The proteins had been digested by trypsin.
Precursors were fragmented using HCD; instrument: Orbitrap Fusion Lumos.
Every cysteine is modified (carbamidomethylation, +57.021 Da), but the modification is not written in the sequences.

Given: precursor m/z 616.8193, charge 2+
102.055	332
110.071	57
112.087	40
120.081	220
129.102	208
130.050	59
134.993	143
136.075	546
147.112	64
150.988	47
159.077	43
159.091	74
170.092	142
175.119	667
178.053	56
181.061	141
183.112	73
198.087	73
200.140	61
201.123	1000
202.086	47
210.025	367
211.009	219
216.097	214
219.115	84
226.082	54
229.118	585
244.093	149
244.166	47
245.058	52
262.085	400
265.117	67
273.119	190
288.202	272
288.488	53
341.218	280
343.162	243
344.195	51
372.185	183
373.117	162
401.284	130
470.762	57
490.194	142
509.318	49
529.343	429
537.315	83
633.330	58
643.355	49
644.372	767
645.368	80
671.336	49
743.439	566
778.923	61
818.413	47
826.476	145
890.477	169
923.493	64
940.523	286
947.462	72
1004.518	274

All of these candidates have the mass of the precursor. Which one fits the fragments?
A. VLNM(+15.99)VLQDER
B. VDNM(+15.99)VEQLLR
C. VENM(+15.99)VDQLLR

Answer: C

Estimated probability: 99%
Peaks accounted for: 201.123 = a2, 644.372 = y5, 175.119 = y1, 229.118 = b2, 743.439 = y6, 529.343 = y4, 262.085 = internal NM(+15.99), 102.055 = immonium E, 940.523 = y8-CH4SO, 1004.518 = y8, 288.202 = y2, 343.162 = b3, 216.097 = internal EN-CO, 890.477 = y7, 244.093 = internal EN, 826.476 = y7-CH4SO, 490.194 = b4, 401.284 = y3, 226.082 = internal EN-H2O, 112.087 = immonium R-NH3